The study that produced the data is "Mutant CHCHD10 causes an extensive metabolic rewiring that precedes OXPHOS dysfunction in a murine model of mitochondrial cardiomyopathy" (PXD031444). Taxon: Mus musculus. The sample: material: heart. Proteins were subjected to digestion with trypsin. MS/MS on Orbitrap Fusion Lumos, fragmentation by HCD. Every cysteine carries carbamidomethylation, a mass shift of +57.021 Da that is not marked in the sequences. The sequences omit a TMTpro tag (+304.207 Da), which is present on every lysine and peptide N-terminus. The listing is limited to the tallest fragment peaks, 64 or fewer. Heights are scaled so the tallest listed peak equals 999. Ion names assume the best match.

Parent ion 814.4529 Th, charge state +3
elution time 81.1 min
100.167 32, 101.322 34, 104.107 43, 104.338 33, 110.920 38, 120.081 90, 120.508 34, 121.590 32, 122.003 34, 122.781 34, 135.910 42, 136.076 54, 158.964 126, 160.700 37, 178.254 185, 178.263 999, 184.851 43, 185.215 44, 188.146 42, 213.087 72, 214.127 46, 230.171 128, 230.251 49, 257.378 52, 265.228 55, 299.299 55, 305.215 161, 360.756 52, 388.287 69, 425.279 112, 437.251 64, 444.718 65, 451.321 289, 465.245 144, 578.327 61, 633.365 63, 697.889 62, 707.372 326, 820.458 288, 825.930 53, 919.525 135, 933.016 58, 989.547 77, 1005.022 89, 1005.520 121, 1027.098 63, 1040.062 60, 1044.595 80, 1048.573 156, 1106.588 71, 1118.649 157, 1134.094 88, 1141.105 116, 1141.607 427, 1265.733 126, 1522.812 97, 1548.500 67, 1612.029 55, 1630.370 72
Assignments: 120.081 F immonium; 305.215 intact tag; 360.756 y3^2+; 425.279 y4^2+; 437.251 a1; 451.321 y1; 465.245 b1; 578.327 b2; 633.365 y8^2+; 707.372 b3; 820.458 b4; 919.525 b5; 1044.595 y6-17; 1048.573 b6; 1118.649 y7; 1522.812 y10
Proposed peptides:
- CLELVEQFGPDELRK, probability 99%
Modifications: only the fixed ones | Formula: C96[13C]14H179N23[15N]4O32S | Theoretical neutral mass: 2440.3281 Da | Precursor error: +3.6 ppm | Bond coverage: 11 of 14 | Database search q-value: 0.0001 | Source protein: FAST kinase domain-containing protein 4 (Tbrg4, Q91YM4) | Residues: 244-258 | Protein's organism: Mus musculus | Stretches of unproven order: G9-D11, L13-R14